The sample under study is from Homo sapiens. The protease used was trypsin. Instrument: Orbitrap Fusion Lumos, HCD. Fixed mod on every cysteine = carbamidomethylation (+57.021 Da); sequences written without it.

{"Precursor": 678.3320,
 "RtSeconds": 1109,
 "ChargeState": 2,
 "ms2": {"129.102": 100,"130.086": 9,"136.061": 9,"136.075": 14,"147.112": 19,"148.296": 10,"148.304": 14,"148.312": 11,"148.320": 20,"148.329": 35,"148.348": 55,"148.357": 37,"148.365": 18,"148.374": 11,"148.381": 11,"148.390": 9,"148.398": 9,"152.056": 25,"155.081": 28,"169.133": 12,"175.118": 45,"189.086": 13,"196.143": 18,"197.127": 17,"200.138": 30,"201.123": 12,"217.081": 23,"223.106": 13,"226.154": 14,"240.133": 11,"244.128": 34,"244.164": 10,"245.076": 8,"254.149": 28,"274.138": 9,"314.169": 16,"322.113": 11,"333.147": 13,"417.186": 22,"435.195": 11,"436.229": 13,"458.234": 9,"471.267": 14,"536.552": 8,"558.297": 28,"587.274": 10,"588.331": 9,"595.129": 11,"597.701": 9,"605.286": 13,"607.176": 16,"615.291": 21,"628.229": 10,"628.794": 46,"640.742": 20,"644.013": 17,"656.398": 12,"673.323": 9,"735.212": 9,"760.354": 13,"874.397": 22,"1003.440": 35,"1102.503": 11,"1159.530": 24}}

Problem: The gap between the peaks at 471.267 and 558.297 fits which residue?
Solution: The gap comes to 87.030. The residue that fits is serine (S), residue mass 87.032.

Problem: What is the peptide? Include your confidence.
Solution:
1. VPGVENSDSPAQR [99%]

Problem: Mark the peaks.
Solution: 175.118 -> y1; 471.267 -> y4; 558.297 -> y5; 673.323 -> y6; 760.354 -> y7; 874.397 -> y8; 1003.440 -> y9; 1102.503 -> y10; 1159.530 -> y11; 628.794 -> y12^2; 197.127 -> b2; 254.149 -> b3; 169.133 -> a2; 226.154 -> a3